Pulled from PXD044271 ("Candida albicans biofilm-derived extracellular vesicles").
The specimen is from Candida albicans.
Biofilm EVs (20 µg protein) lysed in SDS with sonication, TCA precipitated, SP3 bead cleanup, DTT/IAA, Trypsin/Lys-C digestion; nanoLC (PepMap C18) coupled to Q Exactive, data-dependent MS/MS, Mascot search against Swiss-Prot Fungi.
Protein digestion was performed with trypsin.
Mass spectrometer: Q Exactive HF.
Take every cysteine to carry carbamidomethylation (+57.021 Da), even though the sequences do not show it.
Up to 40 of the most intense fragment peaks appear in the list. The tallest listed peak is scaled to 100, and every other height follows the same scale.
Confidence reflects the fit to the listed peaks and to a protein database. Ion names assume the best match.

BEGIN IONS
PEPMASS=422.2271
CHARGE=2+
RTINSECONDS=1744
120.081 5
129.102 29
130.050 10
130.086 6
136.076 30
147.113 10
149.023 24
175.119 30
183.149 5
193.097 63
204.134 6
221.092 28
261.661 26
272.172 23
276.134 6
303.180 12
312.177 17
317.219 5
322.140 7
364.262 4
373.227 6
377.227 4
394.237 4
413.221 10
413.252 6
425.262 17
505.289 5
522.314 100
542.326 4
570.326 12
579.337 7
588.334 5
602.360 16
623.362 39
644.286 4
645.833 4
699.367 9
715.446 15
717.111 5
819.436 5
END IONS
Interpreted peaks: 175.119 = y1 +R, 312.177 = y2 +H, 425.262 = y3 +L, 522.314 = y4 +P, 261.661 = y4(2+), 623.362 = y5 +T, 221.092 = b2 +GY, 322.140 = b3 +T, 505.289 = y4-17, 303.180 = y5-18(2+), 193.097 = a2, 413.221 = precursor-18(2+), 136.076 = Imm-Y
Candidates:
  GYTPLHR, 98%
Modifications: none
Elemental formula: C38H58N12O10
Calculated monoisotopic mass: 842.4399 Da
Error: -0.3 ppm
Backbone bonds with an ion: 5 of 6
Source protein: Uncharacterized protein (CAALFM_C304920CA, Q5ANE2)
Species: Candida albicans
Order taken from the database: G1-Y2